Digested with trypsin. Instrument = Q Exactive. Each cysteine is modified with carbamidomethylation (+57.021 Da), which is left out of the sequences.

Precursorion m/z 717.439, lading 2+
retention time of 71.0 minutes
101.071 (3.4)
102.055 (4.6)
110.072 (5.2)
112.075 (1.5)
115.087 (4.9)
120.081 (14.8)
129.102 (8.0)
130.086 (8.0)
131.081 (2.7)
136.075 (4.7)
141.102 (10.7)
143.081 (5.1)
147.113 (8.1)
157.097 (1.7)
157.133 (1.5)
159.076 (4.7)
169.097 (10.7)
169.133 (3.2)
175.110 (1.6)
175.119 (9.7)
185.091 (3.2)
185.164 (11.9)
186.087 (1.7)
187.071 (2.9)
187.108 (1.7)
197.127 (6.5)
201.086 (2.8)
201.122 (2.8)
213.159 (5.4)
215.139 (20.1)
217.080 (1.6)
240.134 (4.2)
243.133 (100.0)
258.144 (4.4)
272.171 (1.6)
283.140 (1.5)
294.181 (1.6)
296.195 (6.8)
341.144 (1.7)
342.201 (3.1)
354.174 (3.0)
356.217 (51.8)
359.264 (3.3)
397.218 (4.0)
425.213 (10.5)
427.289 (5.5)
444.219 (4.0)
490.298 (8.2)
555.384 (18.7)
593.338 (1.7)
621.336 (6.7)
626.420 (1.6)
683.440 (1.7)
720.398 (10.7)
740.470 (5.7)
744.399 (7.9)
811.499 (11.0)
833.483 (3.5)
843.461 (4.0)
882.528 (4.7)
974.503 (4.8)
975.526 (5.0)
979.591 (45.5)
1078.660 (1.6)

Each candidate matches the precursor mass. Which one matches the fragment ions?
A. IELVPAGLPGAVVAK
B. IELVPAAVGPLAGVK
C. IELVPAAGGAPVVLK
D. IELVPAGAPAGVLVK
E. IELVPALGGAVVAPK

IELVPAAGGAPVVLK, listed as C.

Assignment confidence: firm, 99%
Interpreted peaks: 102.055: imm(E), 115.087: internal AA-CO, 129.102: y1-H2O, 130.086: y1-NH3, 141.102: internal PA-CO, 143.081: internal AA, 147.113: y1, 169.097: internal PA, 169.133: internal VP-CO, 185.164: internal LV-CO, 186.087: internal AGG, 197.127: internal VP, 213.159: internal LV, 215.139: a2, 240.134: internal PAA, 243.133: b2, 283.140: internal GGAP, 296.195: internal PVV, 342.201: internal ELV, 354.174: internal PAAGG, 356.217: b3, 359.264: y3, 425.213: internal PAAGGA, 490.298: y11^2+, 555.384: y5, 626.420: y6, 683.440: y7, 740.470: y8, 811.499: y9, 979.591: y11, 1078.660: y12